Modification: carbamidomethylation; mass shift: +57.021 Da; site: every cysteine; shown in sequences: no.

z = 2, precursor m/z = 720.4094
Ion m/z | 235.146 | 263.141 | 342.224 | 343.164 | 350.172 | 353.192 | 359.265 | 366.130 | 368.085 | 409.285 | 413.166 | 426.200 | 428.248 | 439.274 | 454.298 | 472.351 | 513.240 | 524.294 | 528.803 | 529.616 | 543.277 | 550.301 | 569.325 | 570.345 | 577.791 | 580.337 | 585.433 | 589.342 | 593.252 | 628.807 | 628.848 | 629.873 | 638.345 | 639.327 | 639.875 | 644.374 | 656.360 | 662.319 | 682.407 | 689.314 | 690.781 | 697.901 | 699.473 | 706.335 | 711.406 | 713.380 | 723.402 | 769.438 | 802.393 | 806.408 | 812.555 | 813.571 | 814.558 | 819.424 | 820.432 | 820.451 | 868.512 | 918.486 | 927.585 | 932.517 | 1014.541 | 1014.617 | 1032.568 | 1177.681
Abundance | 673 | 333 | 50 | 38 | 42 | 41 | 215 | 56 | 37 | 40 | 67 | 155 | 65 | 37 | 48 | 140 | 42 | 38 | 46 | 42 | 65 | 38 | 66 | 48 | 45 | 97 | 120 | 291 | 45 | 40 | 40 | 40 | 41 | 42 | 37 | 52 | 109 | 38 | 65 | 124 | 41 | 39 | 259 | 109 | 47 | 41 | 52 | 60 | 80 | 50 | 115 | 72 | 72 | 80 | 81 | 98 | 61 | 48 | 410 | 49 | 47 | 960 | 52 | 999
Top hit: YVYSDLNLLLVK (very high)
Error: -2.0 ppm
Matched intensity: 67%
Bonds covered: 8 of 11
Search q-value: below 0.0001
Residues the ladder does not order: Y1-V2, L10-K12
Annotation:
- y3, 359.265
- y4, 472.351
- y5, 585.433
- y6, 699.473
- y7, 812.555
- y8, 927.585
- y9, 1014.617
- y10, 1177.681
- y10(2+), 589.342
- b2, 263.141
- b3, 426.200
- b4, 513.240
- y10-H2O(2+), 580.337
- y11-H2O(2+), 629.873
- a2, 235.146
- parent-H2O(2+), 711.406
- int. VYS, 350.172
- int. YSD, 366.130
- int. LNLL, 454.298

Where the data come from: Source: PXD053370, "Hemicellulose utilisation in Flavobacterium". This one is from Flavobacterium sp. F52. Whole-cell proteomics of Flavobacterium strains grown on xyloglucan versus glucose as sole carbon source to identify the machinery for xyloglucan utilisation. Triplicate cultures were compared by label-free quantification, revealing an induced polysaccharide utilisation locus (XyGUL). Sample details: strain: DSM2064 (UW101); material: whole cells; medium: minimal A medium with xyloglucan. Enzymatic digestion was performed using trypsin. What were the spectra measured on? Orbitrap Fusion.